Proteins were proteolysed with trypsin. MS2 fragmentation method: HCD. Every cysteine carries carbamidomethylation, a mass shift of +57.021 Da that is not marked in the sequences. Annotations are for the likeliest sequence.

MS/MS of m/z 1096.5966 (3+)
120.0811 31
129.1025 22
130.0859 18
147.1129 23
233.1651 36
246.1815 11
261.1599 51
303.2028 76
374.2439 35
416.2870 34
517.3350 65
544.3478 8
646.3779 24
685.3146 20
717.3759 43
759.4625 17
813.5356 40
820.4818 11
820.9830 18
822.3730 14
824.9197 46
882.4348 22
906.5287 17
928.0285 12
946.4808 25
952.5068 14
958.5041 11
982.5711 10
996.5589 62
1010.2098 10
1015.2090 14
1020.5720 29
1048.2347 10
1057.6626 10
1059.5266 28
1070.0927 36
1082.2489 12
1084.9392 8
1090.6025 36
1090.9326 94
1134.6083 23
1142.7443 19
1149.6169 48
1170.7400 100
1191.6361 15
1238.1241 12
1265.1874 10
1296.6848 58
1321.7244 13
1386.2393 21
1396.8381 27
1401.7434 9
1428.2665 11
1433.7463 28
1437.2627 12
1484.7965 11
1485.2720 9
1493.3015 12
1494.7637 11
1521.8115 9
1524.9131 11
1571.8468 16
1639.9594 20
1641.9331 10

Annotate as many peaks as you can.
147.1129 y1 +K, 246.1815 y2 +V, 303.2028 y3 +G, 416.2870 y4 +I, 517.3350 y5 +T, 646.3779 y6 +E, 759.4625 y7 +L, 906.5287 y8 +F, 1020.5720 y9 +N, 1149.6169 y10 +E, 1296.6848 y11 +F, 1433.7463 y12 +H, 717.3759 y12²⁺, 824.9197 y14²⁺ +SQ, 882.4348 y15²⁺ +D, 946.4808 y16²⁺ +K, 1059.5266 y18²⁺ +PE, 1238.1241 y21²⁺ +PFI, 261.1599 b2 +FL, 374.2439 b3 +L, 544.3478 b5 +LG, 813.5356 b7 +LR, 1057.6626 b9 +PF, 1170.7400 b10 +I, 1396.8381 b12 +PE, 1639.9594 b14 +KD, 820.4818 b14²⁺, 928.0285 b16²⁺ +SQ, 996.5589 b17²⁺ +H, 1070.0927 b18²⁺ +F, 1134.6083 b19²⁺ +E, 1191.6361 b20²⁺ +N, 1386.2393 b23²⁺ +FLE, 1493.3015 b25²⁺ +TI, 1521.8115 b26²⁺ +G, 129.1025 y1-H2O, 130.0859 y1-NH3, 1484.7965 b25-NH3²⁺, 233.1651 a2, 1142.7443 a10, 1090.6025 precursor-H2O³⁺, 1090.9326 precursor-NH3³⁺, 685.3146 int PEKDSQ, 120.0811 imm(F), 820.9830 b14²⁺ M+1

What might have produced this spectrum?
FLLLGLRPFIPEKDSQHFENFLETIGVK
Est. probability: 99%

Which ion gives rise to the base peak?
The ion at m/z 1170.7400 is b10, corresponding to the first 10 residues (FLLLGLRPFI), charge 1+.

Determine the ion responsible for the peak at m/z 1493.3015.
m/z 1493.3015 corresponds to b25²⁺, i.e. the first 25 residues (FLLLGLRPFIPEKDSQHFENFLETI), charge 2+.

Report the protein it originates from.
Cerebral cavernous malformations 2 protein (CCM2, Q9BSQ5), residues 348 to 375.

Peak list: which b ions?
b2, b3, b5, b7, b9, b10, b12, b14, b16, b17, b18, b19, b20, b23, b25 and b26.